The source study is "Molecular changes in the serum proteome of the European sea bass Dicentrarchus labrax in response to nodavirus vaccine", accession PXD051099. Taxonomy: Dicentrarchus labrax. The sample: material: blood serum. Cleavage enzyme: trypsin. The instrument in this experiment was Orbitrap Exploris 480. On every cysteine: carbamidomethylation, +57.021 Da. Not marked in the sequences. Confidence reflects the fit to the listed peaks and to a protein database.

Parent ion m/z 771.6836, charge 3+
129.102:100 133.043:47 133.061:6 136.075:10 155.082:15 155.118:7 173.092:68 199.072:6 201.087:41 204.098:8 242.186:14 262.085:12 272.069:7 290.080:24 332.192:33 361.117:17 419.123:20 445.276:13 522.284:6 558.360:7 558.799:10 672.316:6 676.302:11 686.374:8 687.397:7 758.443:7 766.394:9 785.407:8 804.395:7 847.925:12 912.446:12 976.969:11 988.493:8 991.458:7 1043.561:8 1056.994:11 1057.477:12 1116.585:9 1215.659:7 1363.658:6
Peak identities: y1 +N 133.061 | y2 +A 204.098 | y3 +K 332.192 | y4 +L 445.276 | y5 +L 558.360 | y6 +E 687.397 | y7 +A 758.443 | y9 +DD 988.493 | y10 +K 1116.585 | y10++ 558.799 | y11 +V 1215.659 | y13++ +GV 686.374 | y14++ +C 766.394 | y15++ +Y 847.925 | y16++ +E 912.446 | y17++ +E 976.969 | y18++ +C 1056.994 | b2 +AE 201.087 | b3 +C 361.117 | a2 173.092 | int LK 242.186 | int EC-CO 262.085 | int EC-H2O 272.069 | int EC 290.080 | int ECE 419.123 | immonium C(cam) 133.043 | immonium Y 136.075
Candidates, best first:
* AECEEYCGVVKDDAELLKAN	0.99
Calculated mass: 2312.0301 Da; Precursor mass error: -0.5 ppm; Share of listed intensity explained: 69%; Residues whose order the peaks leave open: A1-E2, G8-V9